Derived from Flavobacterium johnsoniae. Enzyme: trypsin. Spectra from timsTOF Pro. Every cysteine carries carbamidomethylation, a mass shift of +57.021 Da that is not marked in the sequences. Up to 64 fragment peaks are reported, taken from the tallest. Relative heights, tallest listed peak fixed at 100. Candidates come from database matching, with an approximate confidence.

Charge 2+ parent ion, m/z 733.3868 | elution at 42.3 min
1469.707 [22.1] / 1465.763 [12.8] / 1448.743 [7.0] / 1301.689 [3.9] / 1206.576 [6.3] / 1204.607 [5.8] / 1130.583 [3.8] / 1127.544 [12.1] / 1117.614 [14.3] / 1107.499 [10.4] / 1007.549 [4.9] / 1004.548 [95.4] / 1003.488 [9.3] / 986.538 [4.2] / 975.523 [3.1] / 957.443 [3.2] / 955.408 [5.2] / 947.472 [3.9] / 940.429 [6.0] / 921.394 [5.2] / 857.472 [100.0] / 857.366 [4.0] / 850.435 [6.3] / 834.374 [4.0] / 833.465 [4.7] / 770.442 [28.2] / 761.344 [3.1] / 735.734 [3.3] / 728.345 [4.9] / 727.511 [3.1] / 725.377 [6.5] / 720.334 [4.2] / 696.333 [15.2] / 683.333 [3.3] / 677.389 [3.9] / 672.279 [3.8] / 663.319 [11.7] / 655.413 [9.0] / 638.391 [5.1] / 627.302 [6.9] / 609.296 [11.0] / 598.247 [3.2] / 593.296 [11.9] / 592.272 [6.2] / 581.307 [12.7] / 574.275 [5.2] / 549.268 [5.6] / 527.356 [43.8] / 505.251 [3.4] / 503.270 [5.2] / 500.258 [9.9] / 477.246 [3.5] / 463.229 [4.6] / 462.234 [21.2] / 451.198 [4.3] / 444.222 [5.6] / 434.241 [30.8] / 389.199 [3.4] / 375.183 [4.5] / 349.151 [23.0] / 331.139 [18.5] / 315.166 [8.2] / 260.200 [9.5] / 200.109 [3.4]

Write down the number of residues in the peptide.
13 residues long.

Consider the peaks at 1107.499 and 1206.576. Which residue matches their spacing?
Spacing 99.077 -> valine (V), residue mass 99.068.

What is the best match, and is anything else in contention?
* FSNLFSDQPAVLK (99%)

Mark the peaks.
857.472: y8 | 1004.548: y9 | 527.356: y5 | 434.241: a4 | 770.442: y7 | 349.151: b3 | 462.234: b4 | 331.139: b3-H2O | 696.333: b6 | 1117.614: y10 | 1465.763: precursor | 581.307: a5 | 609.296: b5 | 1107.499: b10 | 260.200: y2 | 655.413: y6 | 315.166: int. SNL | 1206.576: b11 | 592.272: b5-NH3 | 444.222: b4-H2O | 921.394: b8-H2O | 638.391: y6-NH3 | 986.538: y9-H2O | 1301.689: y12-NH3

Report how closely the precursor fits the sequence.
Referenced to the computed m/z of 733.3879, the error is -1.5 ppm.

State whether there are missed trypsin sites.
Count: 0.